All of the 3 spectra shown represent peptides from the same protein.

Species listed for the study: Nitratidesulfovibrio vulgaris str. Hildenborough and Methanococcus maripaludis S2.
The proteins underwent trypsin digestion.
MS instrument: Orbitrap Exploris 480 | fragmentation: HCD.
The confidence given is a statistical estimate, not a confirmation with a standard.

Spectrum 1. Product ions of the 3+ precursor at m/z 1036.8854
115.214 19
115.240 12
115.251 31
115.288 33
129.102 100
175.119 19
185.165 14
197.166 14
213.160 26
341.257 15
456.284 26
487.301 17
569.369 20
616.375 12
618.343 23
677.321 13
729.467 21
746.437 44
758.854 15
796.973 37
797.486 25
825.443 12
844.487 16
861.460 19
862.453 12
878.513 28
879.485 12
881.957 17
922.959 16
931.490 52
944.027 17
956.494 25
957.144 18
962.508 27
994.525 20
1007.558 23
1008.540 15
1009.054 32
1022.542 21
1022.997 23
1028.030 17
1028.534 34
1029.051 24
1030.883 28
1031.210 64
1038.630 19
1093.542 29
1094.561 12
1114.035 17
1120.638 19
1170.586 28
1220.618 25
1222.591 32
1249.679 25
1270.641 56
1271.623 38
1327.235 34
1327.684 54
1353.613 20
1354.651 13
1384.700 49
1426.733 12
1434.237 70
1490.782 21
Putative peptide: KIVDLTVLRPESLQYMEMTDKMAIQR
Probability correct: 0.99
Annotation:
y1: 175.119
b3: 341.257
b4: 456.284
y4: 487.301
b5: 569.369
y5: 618.343
y11^2: 677.321
y6: 746.437
y12^2: 758.854
b14^2: 796.973
y7: 861.460
b15^2: 878.513
b16^2: 944.027
y24^3: 956.494
y8: 962.508
b17^2: 1008.540
p-H2O^3: 1030.883
p-NH3^3: 1031.210
y9: 1093.542
y18^2: 1114.035
y19^2: 1170.586
y10: 1222.591
y21^2: 1270.641
y23^2: 1384.700
y24^2: 1434.237
y25^2: 1490.782
Another precursor seems to contribute: IVVNGDNLELYDILNNKK/2 at m/z 1037.56, with b2 213.160, y5 616.375, y6 729.467, y7 844.487, y8 1007.558, y9 1120.638, y10 1249.679

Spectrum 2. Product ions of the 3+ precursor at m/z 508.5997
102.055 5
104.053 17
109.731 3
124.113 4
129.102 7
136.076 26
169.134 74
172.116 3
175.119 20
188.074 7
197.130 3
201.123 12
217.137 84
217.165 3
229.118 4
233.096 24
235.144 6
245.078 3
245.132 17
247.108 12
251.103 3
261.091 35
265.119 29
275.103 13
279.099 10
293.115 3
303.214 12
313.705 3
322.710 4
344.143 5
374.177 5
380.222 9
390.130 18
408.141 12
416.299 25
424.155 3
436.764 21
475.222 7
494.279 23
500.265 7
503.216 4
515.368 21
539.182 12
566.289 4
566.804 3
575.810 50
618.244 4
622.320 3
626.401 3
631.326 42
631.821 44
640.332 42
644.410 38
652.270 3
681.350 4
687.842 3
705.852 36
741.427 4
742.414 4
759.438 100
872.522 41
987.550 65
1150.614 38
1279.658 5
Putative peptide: IMEYDIDEVLKR
Probability correct: 0.99
Annotation:
imm E: 102.055
imm M: 104.053
imm Y: 136.076
y1: 175.119
int. DI-CO: 201.123
a2: 217.137
int. DI: 229.118
int. ME-CO: 233.096
int. DE: 245.078
b2: 245.132
int. YD-CO: 251.103
int. ME: 261.091
int. EY-CO: 265.119
int. EY-H2O: 275.103
int. YD: 279.099
int. EY: 293.115
y2: 303.214
y5-H2O^2: 313.705
y5^2: 322.710
int. DID: 344.143
b3: 374.177
y6^2: 380.222
int. EYD-H2O: 390.130
int. EYD: 408.141
y3: 416.299
int. MEY: 424.155
y7^2: 436.764
y8^2: 494.279
y4: 515.368
int. MEYD: 539.182
y9-H2O^2: 566.804
y9^2: 575.810
y5-H2O: 626.401
y10-H2O^2: 631.326
y10-NH3^2: 631.821
y10^2: 640.332
y5: 644.410
b5: 652.270
y11^2: 705.852
y6-H2O: 741.427
y6-NH3: 742.414
y6: 759.438
y7: 872.522
y8: 987.550
y9: 1150.614
y10: 1279.658

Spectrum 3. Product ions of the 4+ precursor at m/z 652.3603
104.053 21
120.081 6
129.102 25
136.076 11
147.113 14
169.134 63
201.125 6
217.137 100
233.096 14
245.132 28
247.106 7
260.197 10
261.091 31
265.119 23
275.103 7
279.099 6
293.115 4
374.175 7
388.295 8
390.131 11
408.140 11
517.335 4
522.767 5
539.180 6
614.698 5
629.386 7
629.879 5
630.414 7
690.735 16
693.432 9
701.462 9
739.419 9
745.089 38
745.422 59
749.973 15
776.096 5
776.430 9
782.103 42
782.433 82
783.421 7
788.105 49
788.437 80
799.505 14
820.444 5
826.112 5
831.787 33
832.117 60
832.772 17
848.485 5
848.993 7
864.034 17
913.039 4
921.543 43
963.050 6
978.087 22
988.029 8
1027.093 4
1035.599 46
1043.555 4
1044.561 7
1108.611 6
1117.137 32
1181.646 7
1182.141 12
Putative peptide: IMEYDIDEVLKREASIALEKLK
Probability correct: 0.99
Annotation:
imm M: 104.053
y1-H2O: 129.102
imm Y: 136.076
y1: 147.113
int. SI: 201.125
a2: 217.137
int. ME-CO: 233.096
b2: 245.132
y2: 260.197
int. ME: 261.091
int. EY-CO: 265.119
int. EY-H2O: 275.103
int. YD: 279.099
int. EY: 293.115
b3: 374.175
y3: 388.295
int. EYD-H2O: 390.131
int. EYD: 408.140
y4: 517.335
int. MEYD: 539.180
y16^3: 614.698
y11^2: 629.386
y5: 630.414
y18^3: 690.735
y12^2: 693.432
y6: 701.462
y19^3: 745.089
y19^3 iso1: 745.422
y13^2: 749.973
y20^3: 788.105
y20^3 iso1: 788.437
y14^2: 799.505
y21^3: 831.787
y21^3 iso1: 832.117
y15^2: 864.034
y16-NH3^2: 913.039
y16^2: 921.543
y17^2: 978.087
y18-NH3^2: 1027.093
y18^2: 1035.599
y19-NH3^2: 1108.611
y19^2: 1117.137
y20^2: 1181.646
y20^2 iso1: 1182.141

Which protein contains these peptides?
DZANK-type domain-containing protein (MMP1261, Q6LXT6, Methanococcus maripaludis).

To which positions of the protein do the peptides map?
KIVDLTVLRPESLQYMEMTDKMAIQR (33-58), IMEYDIDEVLKR (66-77), IMEYDIDEVLKREASIALEKLK (66-87).

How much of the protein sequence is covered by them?
The coverage comes to 48 of 190 residues, or 25%.